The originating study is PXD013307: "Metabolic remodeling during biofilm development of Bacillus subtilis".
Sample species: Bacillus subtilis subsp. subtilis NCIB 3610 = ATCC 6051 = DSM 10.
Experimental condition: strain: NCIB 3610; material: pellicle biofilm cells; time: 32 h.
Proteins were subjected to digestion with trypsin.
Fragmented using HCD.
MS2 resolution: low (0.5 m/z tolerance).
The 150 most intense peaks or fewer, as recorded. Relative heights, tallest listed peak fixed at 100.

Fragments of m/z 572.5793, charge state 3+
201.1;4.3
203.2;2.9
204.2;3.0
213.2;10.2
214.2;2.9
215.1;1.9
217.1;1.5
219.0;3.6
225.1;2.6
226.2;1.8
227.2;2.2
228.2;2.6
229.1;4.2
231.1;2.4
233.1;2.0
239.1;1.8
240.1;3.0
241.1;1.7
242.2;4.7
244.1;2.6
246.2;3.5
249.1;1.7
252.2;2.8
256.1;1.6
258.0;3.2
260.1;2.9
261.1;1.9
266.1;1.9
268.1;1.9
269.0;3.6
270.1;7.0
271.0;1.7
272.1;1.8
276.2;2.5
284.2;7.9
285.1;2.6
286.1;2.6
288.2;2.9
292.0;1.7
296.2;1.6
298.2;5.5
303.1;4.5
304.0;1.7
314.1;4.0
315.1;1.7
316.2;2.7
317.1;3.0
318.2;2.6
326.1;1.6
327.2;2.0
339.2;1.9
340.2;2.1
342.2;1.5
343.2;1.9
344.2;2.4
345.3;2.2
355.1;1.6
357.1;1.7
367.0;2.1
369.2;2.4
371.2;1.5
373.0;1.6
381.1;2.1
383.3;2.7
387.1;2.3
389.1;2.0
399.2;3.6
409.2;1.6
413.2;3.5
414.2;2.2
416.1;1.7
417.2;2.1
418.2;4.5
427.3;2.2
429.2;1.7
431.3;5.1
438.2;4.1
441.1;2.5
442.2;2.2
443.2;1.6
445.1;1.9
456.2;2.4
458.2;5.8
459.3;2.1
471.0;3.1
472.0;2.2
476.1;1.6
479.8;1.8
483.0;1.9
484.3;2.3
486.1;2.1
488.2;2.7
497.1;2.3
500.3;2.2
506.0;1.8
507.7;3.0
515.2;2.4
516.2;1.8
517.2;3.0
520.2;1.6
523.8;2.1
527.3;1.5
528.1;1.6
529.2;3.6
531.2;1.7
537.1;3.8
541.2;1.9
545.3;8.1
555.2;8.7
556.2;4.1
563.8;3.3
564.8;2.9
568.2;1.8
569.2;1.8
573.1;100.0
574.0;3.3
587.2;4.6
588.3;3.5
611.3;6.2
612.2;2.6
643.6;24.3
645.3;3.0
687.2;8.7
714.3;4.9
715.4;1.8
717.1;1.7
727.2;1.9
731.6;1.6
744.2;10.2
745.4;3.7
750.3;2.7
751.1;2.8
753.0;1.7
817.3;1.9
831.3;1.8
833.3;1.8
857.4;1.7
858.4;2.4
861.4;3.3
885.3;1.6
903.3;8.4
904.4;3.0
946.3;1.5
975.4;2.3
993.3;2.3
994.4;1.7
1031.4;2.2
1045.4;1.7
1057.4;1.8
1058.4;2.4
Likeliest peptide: IVMSPM[Oxidation]C[Carbamidomethyl]MYSSHEK (confidence 55%) or IVMSPMC[Carbamidomethyl]M[Oxidation]YSSHEK (confidence 45%)
Same sequence; the site is what is uncertain.
From protein: NADPH dehydrogenase (namA, P54550); Protein positions: 20-33; Species: Bacillus subtilis
Assignments, taking the likeliest candidate: 276.2 is y2 | 413.2 is y3 | 500.3 is y4 | 587.2 is y5 | 750.3 is y6 | 441.1 is y7(2+) | 643.6 is y10(2+) | 687.2 is y11(2+) | 213.2 is b2 | 344.2 is b3 | 431.3 is b4 | 418.2 is b7(2+)